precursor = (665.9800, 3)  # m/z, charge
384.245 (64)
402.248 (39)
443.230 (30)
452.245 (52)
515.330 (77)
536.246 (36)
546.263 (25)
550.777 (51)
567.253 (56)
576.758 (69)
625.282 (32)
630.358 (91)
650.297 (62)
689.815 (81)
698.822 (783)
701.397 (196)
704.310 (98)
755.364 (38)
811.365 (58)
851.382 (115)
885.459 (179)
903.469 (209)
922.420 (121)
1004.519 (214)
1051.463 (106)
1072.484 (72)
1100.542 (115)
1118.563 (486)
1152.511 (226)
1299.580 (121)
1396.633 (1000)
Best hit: STSGGPIPFTEAFHDYNR
Estimated confidence: confident, 99%
Not ruled out: n/a
Modifications: none
Calculated monoisotopic mass: 1994.9123 Da
Error: +3.0 ppm
Specificity: one end was not made by the enzyme
Fragment annotation: y(4) at 567.253, y(5) at 704.310, y(6) at 851.382, y(7) at 922.420, y(8) at 1051.463, y(9) at 1152.511, y(9)++ at 576.758, y(10) at 1299.580, y(10)++ at 650.297, y(11) at 1396.633, y(11)++ at 698.822, y(12)++ at 755.364, y(11)-H2O++ at 689.815

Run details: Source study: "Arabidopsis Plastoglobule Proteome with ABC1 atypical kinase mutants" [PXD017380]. The sample is from Arabidopsis thaliana. The study asks how loss of ABC1 atypical kinases changes the protein composition of chloroplast plastoglobules and thylakoids in Arabidopsis. Wild type and null mutants abc1k1, abc1k3 and abc1k6 were grown on soil, and plastoglobule and thylakoid proteins were separated on two gels (biological replicates). Each lane was cut into gel slices and analysed by label-free LC-MS/MS. Recorded for this sample: strain: Col-0; time: 2.5 weeks growth; medium: soil, 16 hour photoperiod. Digestion enzyme: trypsin. Spectra were acquired on Q Exactive.